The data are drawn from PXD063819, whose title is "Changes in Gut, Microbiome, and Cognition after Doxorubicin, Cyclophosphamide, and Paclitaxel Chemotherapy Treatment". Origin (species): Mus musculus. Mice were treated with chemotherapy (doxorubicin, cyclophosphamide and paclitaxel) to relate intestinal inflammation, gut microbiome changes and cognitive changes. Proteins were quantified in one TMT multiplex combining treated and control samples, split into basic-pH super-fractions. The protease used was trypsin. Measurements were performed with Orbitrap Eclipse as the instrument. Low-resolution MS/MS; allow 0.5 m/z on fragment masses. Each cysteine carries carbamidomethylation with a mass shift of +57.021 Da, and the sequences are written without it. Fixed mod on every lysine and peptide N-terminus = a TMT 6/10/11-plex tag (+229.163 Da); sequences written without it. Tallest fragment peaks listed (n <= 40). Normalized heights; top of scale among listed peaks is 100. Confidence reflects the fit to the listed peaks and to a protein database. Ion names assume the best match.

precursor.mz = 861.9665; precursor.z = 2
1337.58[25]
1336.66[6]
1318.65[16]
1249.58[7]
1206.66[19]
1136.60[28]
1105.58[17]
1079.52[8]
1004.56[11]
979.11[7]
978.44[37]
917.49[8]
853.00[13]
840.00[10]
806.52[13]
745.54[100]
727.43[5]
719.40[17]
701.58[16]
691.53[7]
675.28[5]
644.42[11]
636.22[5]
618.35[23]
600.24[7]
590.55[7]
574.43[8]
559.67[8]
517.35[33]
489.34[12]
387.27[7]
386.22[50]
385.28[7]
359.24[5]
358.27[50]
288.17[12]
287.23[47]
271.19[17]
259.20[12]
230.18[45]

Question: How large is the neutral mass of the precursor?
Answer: By the relation M = (m/z − 1.00728) × 2, M is 1721.918 Da.

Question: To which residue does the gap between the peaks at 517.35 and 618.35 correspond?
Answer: Delta = 101.00; match: threonine (T) (residue mass 101.05).

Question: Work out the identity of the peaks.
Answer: 288.17 -> y2 +IR, 387.27 -> y3 +V, 644.42 -> y6 +GLS, 745.54 -> y7 +T, 917.49 -> y9 +GD, 1004.56 -> y10 +S, 1105.58 -> y11 +T, 1206.66 -> y12 +T, 1337.58 -> y13 +M, 287.23 -> b1 +G, 386.22 -> b2 +V, 517.35 -> b3 +M, 618.35 -> b4 +T, 719.40 -> b5 +T, 806.52 -> b6 +S, 978.44 -> b8 +GD, 1079.52 -> b9 +T, 1136.60 -> b10 +G, 1249.58 -> b11 +L, 1336.66 -> b12 +S, 271.19 -> y2-NH3, 727.43 -> y7-H2O, 600.24 -> b4-H2O, 1318.65 -> b12-H2O, 259.20 -> a1, 358.27 -> a2, 489.34 -> a3, 590.55 -> a4, 691.53 -> a5, 853.00 -> precursor-H2O++

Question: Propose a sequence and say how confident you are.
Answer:
* GVMTTSGDTGLSVIR | very high

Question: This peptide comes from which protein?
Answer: Nuclear pore membrane glycoprotein 210 (Nup210, Q9QY81), residues 501 to 515.